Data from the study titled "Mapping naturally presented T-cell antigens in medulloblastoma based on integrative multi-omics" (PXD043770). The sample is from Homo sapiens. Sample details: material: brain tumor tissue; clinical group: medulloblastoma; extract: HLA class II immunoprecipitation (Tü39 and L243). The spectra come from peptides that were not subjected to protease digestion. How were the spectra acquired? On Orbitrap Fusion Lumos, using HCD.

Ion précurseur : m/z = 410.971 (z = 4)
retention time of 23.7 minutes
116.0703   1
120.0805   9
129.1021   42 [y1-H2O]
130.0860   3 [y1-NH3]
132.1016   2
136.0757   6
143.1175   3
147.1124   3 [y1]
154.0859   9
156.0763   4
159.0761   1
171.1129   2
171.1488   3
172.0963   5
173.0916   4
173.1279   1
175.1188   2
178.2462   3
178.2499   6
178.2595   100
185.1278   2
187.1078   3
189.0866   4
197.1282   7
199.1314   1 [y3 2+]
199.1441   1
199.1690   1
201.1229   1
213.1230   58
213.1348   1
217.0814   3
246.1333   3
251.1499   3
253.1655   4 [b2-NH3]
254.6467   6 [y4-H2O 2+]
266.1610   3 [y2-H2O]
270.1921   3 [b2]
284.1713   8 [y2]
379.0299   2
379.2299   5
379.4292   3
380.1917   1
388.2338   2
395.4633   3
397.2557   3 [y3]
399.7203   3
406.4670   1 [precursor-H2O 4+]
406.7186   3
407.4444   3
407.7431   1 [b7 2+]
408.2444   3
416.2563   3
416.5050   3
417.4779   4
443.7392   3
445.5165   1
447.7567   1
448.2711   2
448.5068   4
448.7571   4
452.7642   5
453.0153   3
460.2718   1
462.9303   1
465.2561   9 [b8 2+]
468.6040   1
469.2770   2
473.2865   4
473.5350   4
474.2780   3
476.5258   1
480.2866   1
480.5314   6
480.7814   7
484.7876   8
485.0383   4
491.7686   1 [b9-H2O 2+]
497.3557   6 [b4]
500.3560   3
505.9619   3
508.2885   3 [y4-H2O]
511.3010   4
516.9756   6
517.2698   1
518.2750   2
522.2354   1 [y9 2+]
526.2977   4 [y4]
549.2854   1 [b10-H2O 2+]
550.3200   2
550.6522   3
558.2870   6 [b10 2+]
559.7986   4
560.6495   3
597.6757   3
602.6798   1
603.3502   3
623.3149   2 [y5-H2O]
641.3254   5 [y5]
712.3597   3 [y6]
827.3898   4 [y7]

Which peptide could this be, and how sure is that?
IRVKTSEDADELHK, 99%

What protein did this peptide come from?
Nuclear pore complex protein Nup50 (NUP50, Q9UKX7), residues 447 to 460.